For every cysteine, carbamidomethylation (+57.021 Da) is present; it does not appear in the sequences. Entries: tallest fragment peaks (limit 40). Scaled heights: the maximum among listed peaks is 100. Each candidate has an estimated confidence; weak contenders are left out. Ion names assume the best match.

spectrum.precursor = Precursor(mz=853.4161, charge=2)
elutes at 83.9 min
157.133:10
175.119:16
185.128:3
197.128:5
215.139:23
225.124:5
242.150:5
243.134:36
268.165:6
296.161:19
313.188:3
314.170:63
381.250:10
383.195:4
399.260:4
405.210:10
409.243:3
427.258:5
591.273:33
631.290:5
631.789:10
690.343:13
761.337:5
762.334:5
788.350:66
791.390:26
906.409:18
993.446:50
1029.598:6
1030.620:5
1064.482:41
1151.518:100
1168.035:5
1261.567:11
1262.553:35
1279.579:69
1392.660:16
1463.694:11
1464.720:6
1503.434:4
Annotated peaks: 175.119 [y1 +R]; 405.210 [y3 +TE]; 591.273 [y5 +GE]; 690.343 [y6 +V]; 791.390 [y7 +T]; 906.409 [y8 +D]; 993.446 [y9 +S]; 1064.482 [y10 +A]; 1151.518 [y11 +S]; 1279.579 [y12 +Q]; 1392.660 [y13 +I]; 1463.694 [y14 +A]; 243.134 [b2 +EL]; 314.170 [b3 +A]; 427.258 [b4 +I]; 1261.567 [y12-H2O]; 1262.553 [y12-NH3]; 631.290 [y12-H2O 2+]; 225.124 [b2-H2O]; 296.161 [b3-H2O]; 409.243 [b4-H2O]; 215.139 [a2]; 399.260 [a4]; 157.133 [internal LA-CO]; 185.128 [internal LA]; 242.150 [internal IQ]; 313.188 [internal AIQ]
Sequence: ELAIQSASDTVGETER
Estimated confidence: high
Elemental formula: C69H116N20O30
Precursor error: +0.6 ppm
Matched intensity: 82%
Cleavages seen: 12 of 15
Order not shown by the fragments: E1-L2, G12-E13, T14-E15

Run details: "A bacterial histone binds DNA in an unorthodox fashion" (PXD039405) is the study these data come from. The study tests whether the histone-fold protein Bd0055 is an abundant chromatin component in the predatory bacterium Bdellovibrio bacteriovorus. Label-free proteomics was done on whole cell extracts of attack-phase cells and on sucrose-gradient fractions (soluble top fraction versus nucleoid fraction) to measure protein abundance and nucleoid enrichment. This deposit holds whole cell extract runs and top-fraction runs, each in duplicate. The sample: organism: Bdellovibrio bacteriovorus; material: cells; extract: whole cell extract; method: Q Exactive, HCD, 120 min gradient. Digestion protease: trypsin. The fragments were produced by HCD.